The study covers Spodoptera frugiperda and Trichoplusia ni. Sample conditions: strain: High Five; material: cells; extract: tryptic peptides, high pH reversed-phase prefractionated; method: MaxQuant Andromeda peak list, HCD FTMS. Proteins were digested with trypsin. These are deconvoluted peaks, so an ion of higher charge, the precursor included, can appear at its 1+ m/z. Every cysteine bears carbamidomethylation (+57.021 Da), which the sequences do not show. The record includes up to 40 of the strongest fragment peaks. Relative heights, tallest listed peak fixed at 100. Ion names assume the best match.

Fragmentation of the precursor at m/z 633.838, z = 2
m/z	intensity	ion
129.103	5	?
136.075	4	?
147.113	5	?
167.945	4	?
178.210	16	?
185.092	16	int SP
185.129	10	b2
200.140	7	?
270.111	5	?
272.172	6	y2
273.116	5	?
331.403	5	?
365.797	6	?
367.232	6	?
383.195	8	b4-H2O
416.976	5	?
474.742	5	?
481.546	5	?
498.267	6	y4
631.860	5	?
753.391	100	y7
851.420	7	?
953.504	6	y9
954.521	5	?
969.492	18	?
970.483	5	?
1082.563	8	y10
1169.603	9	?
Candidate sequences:
#1 LAESLPASPEPR (fairly high, 90%)
Modifications: none; Formula: C55H91N15O19; Calculated mass: 1265.6616 Da; Cleavages seen: 5 of 11; Protein: Nuclear receptor-binding protein homolog (LOC113508812, A0A7E5X4W5); Protein positions: 396-407; Organism: Trichoplusia ni; Observed mass: 1265.661 Da